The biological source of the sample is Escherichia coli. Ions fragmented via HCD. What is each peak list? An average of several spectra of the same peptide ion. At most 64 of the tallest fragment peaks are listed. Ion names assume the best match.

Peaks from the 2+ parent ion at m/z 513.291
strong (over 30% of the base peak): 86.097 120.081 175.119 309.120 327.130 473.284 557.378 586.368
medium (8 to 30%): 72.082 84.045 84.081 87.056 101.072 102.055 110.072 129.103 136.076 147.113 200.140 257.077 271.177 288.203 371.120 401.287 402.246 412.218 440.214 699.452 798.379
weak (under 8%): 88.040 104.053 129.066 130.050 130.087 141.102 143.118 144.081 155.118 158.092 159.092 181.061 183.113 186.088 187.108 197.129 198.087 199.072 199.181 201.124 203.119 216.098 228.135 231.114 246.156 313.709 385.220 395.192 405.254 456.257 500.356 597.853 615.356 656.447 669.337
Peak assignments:
y1 175.12
y2 288.20
y3 402.25
y4 473.28
y5 586.37
y6 699.45
b2 199.07
b3 327.13
b4 440.21
y1-NH3 158.09
y2-NH3 271.18
y3-NH3 385.22
y4-NH3 456.26
b2-H2O 181.06
b3-H2O 309.12
a1 84.05
a4 412.22
AN internal 186.09
SQ-H2O internal 198.09
NL-CO internal 200.14
SQ internal 216.10
NL internal 228.14
imm. L/I 86.10
imm. N 87.06
imm. Q 101.07
Best hit: Q[-17.0265]SQLLANLR
Estimated probability: 99%
Competing matches: none close
Modified residues: cyclisation to pyroglutamate on Q1 | Molecular formula: C44H76N14O14 | Calculated monoisotopic mass: 1024.5665 Da | Share of listed intensity explained: 66% | Protein: N-succinylarginine dihydrolase (astB, P76216) | Location: 270-278 | Organism: Escherichia coli | Residues the ladder does not order: Q1-S2